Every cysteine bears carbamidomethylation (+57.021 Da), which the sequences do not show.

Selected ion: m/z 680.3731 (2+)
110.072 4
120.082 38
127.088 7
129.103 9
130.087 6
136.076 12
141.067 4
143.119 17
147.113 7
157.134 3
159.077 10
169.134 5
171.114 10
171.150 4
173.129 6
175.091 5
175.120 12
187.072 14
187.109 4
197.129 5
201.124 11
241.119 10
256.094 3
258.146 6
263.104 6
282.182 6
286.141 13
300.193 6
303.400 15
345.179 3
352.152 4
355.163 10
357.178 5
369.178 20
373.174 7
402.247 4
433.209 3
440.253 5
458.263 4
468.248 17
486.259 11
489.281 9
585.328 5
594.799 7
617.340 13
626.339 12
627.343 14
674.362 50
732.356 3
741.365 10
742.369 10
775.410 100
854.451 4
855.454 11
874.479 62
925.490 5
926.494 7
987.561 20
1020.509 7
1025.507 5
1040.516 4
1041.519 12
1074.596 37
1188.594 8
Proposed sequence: N[Deamidated]AVSLVTGGASGLGR
Confidence in the match: 90%
Mods: deamidation on N1; Formula: C56H98N18O21; Monoisotopic mass: 1358.7154 Da; Precursor error: +11.9 ppm; Bond coverage: 10 of 14; Source protein: 3-hydroxyacyl-CoA dehydrogenase type-2 (scu, O18404); Residues: 4-18; Protein's organism: Drosophila melanogaster
What each peak is:
110.072 4 ?
120.082 38 ?
127.088 7 ?
129.103 9 ?
130.087 6 ?
136.076 12 ?
141.067 4 ?
143.119 17 internal-AV-CO
147.113 7 ?
157.134 3 ?
159.077 10 a2
169.134 5 ?
171.114 10 internal-AV
171.150 4 ?
173.129 6 internal-SL-CO
175.091 5 ?
175.120 12 y1
187.072 14 b2
187.109 4 internal-VS
197.129 5 ?
201.124 11 internal-SL
241.119 10 ?
256.094 3 ?
258.146 6 a3
263.104 6 ?
282.182 6 internal-VSL-H2O
286.141 13 b3
300.193 6 internal-VSL
303.400 15 ?
345.179 3 a4
352.152 4 ?
355.163 10 b4-H2O
357.178 5 ?
369.178 20 ?
373.174 7 b4
402.247 4 y4
433.209 3 ?
440.253 5 ?
458.263 4 a5
468.248 17 b5-H2O
486.259 11 b5
489.281 9 y5
585.328 5 b6
594.799 7 ?
617.340 13 y7
626.339 12 ?
627.343 14 ?
674.362 50 y8
732.356 3 ?
741.365 10 ?
742.369 10 ?
775.410 100 y9
854.451 4 ?
855.454 11 ?
874.479 62 y10
925.490 5 ?
926.494 7 ?
987.561 20 y11
1020.509 7 ?
1025.507 5 ?
1040.516 4 ?
1041.519 12 ?
1074.596 37 y12
1188.594 8 ?

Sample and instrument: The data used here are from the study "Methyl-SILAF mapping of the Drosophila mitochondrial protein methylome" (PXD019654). The sample was prepared from Drosophila melanogaster. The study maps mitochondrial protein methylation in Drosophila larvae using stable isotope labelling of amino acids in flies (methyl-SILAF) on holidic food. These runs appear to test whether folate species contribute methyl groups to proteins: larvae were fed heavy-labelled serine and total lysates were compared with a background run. Peptides were generated by digestion with trypsin. Fragmentation was done with HCD.